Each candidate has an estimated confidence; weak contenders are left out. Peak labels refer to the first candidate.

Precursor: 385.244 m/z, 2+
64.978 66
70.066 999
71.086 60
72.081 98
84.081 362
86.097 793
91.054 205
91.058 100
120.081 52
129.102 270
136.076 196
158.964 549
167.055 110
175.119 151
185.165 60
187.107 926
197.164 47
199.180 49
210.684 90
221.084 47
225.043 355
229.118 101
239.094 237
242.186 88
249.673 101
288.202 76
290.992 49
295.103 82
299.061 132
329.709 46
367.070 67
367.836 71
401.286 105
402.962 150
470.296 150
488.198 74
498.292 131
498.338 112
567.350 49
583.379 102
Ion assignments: 70.066 (imm. P) | 72.081 (imm. V) | 84.081 (imm. K-NH3) | 86.097 (imm. L/I) | 187.107 (y2) | 229.118 (internal-VE) | 242.186 (b2) | 470.296 (b4) | 583.379 (b5)
Peptide: LKVEIPA, probability 0.85; else something else, probability 0.15
PTMs: none
Calculated mass: 768.4745 Da
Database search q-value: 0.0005
Protein: Uncharacterized protein (NVIE_1990, A0A060HLV8)
Measured neutral mass: 768.473 Da
Order taken from the database: L1-K2, V3-E4, P6-A7

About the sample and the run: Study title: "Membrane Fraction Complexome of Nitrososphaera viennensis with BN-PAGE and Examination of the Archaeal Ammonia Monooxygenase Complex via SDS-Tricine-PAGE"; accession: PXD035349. The origin of the sample is Nitrososphaera viennensis EN76. Sample details: strain: EN76; material: membrane fraction; medium: freshwater medium with ammonium chloride and pyruvate; setting: continuous bioreactor culture; extract: n-dodecyl-beta-D-maltoside solubilised membrane proteins, gel bands. Proteins were subjected to digestion with trypsin. The mass spectrometer was Q Exactive HF. Multiply charged fragments may be listed at their singly charged m/z, since the data were charge-deconvoluted.